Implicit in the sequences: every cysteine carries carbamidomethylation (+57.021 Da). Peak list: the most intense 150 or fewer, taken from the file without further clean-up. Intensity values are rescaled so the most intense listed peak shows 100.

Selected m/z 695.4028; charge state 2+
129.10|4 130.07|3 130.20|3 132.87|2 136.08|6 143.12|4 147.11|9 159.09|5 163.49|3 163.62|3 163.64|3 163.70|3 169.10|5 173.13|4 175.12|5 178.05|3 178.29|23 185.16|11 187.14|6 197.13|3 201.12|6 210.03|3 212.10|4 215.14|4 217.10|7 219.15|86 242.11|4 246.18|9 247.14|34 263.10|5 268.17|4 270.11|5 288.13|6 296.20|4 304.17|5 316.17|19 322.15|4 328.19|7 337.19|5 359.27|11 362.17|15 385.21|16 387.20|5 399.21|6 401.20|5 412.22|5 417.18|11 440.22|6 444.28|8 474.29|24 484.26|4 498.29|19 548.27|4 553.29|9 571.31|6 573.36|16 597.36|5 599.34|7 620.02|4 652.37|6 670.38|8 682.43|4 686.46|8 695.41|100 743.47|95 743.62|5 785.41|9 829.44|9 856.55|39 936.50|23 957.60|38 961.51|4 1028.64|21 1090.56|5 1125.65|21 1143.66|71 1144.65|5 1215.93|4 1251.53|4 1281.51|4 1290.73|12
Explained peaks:
  147.11 y1 +K
  246.18 y2 +V
  359.27 y3 +I
  474.29 y4 +D
  573.36 y5 +V
  743.47 y7 +GL
  856.55 y8 +L
  957.60 y9 +T
  1028.64 y10 +A
  1143.66 y11 +S[+27.9949]
  1290.73 y12 +F
  247.14 b2 +VF
  362.17 b3 +S[+27.9949]
  129.10 y1-H2O
  1125.65 y11-H2O
  219.15 a2
  695.41 prec^2
  187.14 int(TL-CO)
  197.13 int(TL-H2O)
  215.14 int(TL)
  263.10 int(FS[+27.9949])
  328.19 int(LVD)
  385.21 int(GLVD)
  401.20 int(S[+27.9949]ATL)
Possible identities:
1) VFS[+27.9949]ATLGLVDIVK (probable)
Mods: formylation on S3
Elemental formula: C65H108N14O19
Precursor error: -0.3 ppm
Share of listed intensity explained: 65%
Cleavages seen: 11 of 12
From protein: Poly [ADP-ribose] polymerase 1 (Parp1, P11103)
Location: 551-563
Protein's organism: Mus musculus
Order not shown by the fragments: G7-L8

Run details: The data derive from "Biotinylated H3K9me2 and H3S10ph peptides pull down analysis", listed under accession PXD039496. Species sampled: Mus musculus. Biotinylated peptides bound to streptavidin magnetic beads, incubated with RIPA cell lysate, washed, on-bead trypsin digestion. Digest: trypsin. Tandem mass spectra were obtained on Orbitrap Fusion Lumos. These are deconvoluted peaks, so an ion of higher charge, the precursor included, can appear at its 1+ m/z.